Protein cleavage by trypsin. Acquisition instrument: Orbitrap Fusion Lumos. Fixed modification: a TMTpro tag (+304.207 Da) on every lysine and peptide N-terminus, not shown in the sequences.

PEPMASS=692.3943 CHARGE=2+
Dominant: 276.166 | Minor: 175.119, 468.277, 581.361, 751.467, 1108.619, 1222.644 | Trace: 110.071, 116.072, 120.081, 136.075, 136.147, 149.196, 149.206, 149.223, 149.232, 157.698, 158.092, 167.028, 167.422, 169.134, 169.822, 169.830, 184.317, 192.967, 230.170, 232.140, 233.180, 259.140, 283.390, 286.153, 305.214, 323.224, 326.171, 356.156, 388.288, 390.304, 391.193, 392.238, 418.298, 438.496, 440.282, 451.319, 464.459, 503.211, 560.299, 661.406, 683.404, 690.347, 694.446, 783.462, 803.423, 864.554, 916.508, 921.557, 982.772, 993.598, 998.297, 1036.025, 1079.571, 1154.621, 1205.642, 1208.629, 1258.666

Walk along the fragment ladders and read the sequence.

From precursor m/z 692.3943 and charge 2+, the neutral mass comes to 1382.774 Da.

The y series goes from the C-terminus, and its starting value is water plus a proton (19.018):
y1 175.119: +156.101 = R
y2 276.166: +101.047 = T
y3 391.193: +115.027 = D
y? 690.347: +299.154 = tentatively L/I + W, order unknown
y? 803.423: +113.076 = L/I
y? 916.508: +113.085 = L/I
Beyond the last y ion, up to the whole peptide (MH+): 467.27 = Y with the terminal +304.21

b ions in order from the N-terminus, measured from a proton (1.007):
b1 468.277: +467.270 = Y with the terminal +304.21
b2 581.361: +113.084 = L/I
b3 694.446: +113.085 = L/I
b4 751.467: +57.021 = G
b5 864.554: +113.087 = L/I
b6 993.598: +129.044 = E
b7 1108.619: +115.021 = D
Gap between the last b ion and the whole peptide (MH+, less water): 257.15 = tentatively R + T, order unknown

The assignment is YLLGLEDTR, and calculation gives its mass as 1382.773 Da. The steps do not tell L from I, so the letters chosen there are not shown by the ladders.

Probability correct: 0.99
What each peak is:
imm(Y): 136.075
y1-NH3: 158.092
y1: 175.119
y2-NH3: 259.140
y2: 276.166
intact tag: 305.214
y3: 391.193
a1: 440.282
b1: 468.277
y4-NH3: 503.211
b2: 581.361
y6: 690.347
b3: 694.446
b4: 751.467
y7: 803.423
b5: 864.554
y8: 916.508
b6: 993.598
b7: 1108.619